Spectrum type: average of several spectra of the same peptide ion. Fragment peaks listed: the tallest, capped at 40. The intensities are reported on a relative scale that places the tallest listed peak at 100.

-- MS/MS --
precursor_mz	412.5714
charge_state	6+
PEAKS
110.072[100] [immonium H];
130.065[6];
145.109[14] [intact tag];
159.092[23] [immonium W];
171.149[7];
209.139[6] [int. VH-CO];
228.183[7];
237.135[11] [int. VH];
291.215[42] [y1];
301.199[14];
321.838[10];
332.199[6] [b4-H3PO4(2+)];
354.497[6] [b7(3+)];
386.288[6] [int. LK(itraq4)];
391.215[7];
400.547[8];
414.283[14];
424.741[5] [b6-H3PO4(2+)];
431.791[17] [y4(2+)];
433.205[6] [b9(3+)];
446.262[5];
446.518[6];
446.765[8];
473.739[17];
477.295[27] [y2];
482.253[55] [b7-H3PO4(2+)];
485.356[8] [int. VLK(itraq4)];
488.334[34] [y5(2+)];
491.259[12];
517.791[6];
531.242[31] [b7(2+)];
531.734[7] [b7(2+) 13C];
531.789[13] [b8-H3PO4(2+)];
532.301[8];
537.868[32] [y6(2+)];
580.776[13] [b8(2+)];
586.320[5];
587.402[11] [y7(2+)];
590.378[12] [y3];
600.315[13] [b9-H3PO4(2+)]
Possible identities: {"(itraq4)-RRHS(ph)GQDVHVVLK(itraq4)LWK(itraq4)": 0.99}
Mods: an iTRAQ 4-plex tag on the N-terminus, phosphorylation on S4, an iTRAQ 4-plex tag on K13 and an iTRAQ 4-plex tag on K16 | Formula: C100[13C]9H181N33[15N]3O27P | Calculated monoisotopic mass: 2469.3848 Da | Explained intensity: 78% | Bond coverage: 9 of 15 | Order taken from the database: R1-D7

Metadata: Sampled organism(s): Mus musculus. Fragmented by HCD.